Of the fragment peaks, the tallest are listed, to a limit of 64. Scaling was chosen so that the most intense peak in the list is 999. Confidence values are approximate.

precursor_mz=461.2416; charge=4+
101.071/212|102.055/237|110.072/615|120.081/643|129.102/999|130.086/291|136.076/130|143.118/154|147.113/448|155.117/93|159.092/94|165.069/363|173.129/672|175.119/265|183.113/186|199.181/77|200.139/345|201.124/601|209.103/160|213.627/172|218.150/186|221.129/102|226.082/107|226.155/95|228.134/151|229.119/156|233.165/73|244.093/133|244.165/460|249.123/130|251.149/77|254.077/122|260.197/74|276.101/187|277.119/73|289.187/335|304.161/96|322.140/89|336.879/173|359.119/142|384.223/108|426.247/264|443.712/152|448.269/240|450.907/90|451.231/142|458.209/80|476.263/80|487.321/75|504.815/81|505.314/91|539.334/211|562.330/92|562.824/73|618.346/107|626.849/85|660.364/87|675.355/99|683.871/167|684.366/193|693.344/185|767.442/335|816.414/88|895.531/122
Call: M(+15.99)QSINEDLKDILHAAK - 99%
Modifications: oxidation on M1
Formula: C78H132N22O27S
Calculated monoisotopic mass: 1840.9353 Da
Matched intensity: 53%
Bond coverage: 12 of 15
Protein match: Activating signal cointegrator 1 complex subunit 3 (ASCC3, Q8N3C0)
Residues: 63-78
Protein's organism: Homo sapiens
Observed mass: 1840.937 Da
Residues the ladder does not order: M1-Q2, S3-I4, D10-I11
Fragment matches:
m/z 101.07: immonium Q
m/z 102.06: immonium E
m/z 110.07: immonium H
m/z 129.10: y1-H2O
m/z 130.09: y1-NH3
m/z 147.11: y1
m/z 200.14: y2-H2O
m/z 201.12: y2-NH3
m/z 213.63: y4++
m/z 218.15: y2
m/z 276.10: b2
m/z 289.19: y3
m/z 336.88: y9+++
m/z 359.12: NED internal
m/z 384.22: y7++
m/z 426.25: y4
m/z 448.27: y8++
m/z 458.21: b4-H2O
m/z 504.82: y9++
m/z 505.31: y9++ iso1
m/z 539.33: y5
m/z 562.33: y10++
m/z 626.85: y11++
m/z 675.36: y12-NH3++
m/z 683.87: y12++
m/z 767.44: y7
m/z 895.53: y8

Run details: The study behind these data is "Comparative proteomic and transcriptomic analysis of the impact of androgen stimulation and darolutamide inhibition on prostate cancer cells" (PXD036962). Origin (species): Homo sapiens. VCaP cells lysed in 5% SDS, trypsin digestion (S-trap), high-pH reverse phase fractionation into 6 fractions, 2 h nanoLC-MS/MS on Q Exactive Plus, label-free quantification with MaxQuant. The sample: strain: VCaP; material: prostate cancer cell line. The sample was digested using trypsin. Acquisition: HCD on Q Exactive Plus.